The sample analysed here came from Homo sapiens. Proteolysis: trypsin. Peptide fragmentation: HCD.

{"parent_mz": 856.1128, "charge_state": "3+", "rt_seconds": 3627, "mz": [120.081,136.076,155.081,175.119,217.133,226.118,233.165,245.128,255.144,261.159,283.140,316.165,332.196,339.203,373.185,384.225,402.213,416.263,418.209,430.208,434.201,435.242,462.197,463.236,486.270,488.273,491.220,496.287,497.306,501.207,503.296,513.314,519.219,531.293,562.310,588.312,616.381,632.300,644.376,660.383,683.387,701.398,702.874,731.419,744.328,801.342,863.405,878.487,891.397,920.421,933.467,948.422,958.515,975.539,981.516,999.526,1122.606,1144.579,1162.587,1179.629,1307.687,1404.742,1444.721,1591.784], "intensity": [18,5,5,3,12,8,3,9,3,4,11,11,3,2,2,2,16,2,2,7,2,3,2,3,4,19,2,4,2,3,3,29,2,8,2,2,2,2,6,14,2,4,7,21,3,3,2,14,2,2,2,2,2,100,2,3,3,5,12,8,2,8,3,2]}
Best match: LFAAGALGPGSGYPGAGFPFAFPGALR
Est. probability: 99%
Also possible: none in contention
Intensity explained: 87%
Bonds covered: 17 of 26
Protein match: Retinoic acid receptor gamma (RARG, P13631)
Measured neutral mass: 2565.317 Da
Order not fixed by the main ion series: L1-F2, A4-A6, P9-G12, G15-A16, G24-L26
Peaks accounted for: 175.119 y1, 416.263 y4, 513.314 y5, 660.383 y6, 731.419 y7, 878.487 y8, 975.539 y9, 488.273 y9++, 1122.606 y10, 1179.629 y11, 1307.687 y13, 1404.742 y14, 702.874 y14++, 933.467 y19++, 261.159 b2, 332.196 b3, 531.293 b6, 644.376 b7, 701.398 b8, 999.526 b12, 1162.587 b13, 1444.721 b17, 1591.784 b18, 496.287 y5-NH3, 958.515 y9-NH3, 683.387 b8-H2O, 981.516 b12-H2O, 1144.579 b13-H2O, 233.165 a2, 503.296 a6, 616.381 a7, 155.081 internal GP, 217.133 internal FP-CO, 226.118 internal PGA, 245.128 internal FP, 283.140 internal PGAG, 316.165 internal PFA, 339.203 internal ALGP, 373.185 internal AGFP, 430.208 internal PGAGF, 462.197 internal PGSGY, 463.236 internal FPFA, 120.081 immonium F, 136.076 immonium Y